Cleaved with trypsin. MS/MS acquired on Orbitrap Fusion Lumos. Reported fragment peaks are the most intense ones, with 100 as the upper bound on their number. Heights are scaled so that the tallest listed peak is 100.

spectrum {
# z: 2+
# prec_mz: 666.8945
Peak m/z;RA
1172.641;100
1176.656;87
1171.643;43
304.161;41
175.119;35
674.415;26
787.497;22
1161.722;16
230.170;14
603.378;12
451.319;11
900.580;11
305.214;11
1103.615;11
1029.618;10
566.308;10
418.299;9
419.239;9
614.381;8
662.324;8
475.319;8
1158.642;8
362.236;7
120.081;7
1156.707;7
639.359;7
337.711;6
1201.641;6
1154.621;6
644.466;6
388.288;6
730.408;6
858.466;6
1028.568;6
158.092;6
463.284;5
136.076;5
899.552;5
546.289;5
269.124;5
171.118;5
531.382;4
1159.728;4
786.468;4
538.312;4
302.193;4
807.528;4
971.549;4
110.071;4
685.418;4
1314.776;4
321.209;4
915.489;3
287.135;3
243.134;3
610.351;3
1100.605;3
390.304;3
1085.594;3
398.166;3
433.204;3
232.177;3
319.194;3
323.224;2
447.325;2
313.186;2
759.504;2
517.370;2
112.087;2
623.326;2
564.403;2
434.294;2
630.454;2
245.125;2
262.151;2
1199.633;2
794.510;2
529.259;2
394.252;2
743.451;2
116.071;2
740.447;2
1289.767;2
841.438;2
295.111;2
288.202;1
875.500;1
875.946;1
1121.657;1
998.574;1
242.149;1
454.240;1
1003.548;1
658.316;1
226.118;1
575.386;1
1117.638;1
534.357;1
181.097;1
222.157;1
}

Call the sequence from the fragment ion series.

The precursor sits at m/z 666.8945 with charge 2+, so the neutral mass is 1331.774 Da.

y ions, from the C-terminus, starting at water plus a proton (19.018):
y1 175.119: +156.101 = R
y2 304.161: +129.042 = E
y3 433.204: +129.043 = E
y4 546.289: +113.085 = L/I
y6 730.408: +184.119 = maybe A + L/I; order not shown
y7 858.466: +128.058 = Q
y8 971.549: +113.083 = L/I
Step from the final y ion to the whole peptide (MH+): 361.23 = G with the terminal +304.21

The b ladder begins at 1.007 (a proton) and is read from the N-terminus:
b1 362.236: +361.229 = G with the terminal +304.21
b2 475.319: +113.083 = L/I
b3 603.378: +128.059 = Q
b4 674.415: +71.037 = A
b5 787.497: +113.082 = L/I
b6 900.580: +113.083 = L/I
b7 1029.618: +129.038 = E
What remains between the final b ion and the whole peptide (MH+, less water)? 285.15 = maybe E + R, or V + W; order not shown

The spectrum is assigned to [+304.2071]-GLQALLEER, calculated mass 1331.773 Da. The ladders do not distinguish L from I.

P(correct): 0.99
Annotated peaks: y1 175.12, y2 304.16, y3 433.20, y4 546.29, y6 730.41, y7 858.47, y8 971.55, b1 362.24, b2 475.32, b3 603.38, b4 674.42, b5 787.50, b6 900.58, b7 1029.62, y1-17 158.09, y2-17 287.14, y4-17 529.26, y7-17 841.44, a2 447.33, a3 575.39, a5 759.50, internal-LQA 313.19, immonium R-17 112.09, whole tag 305.21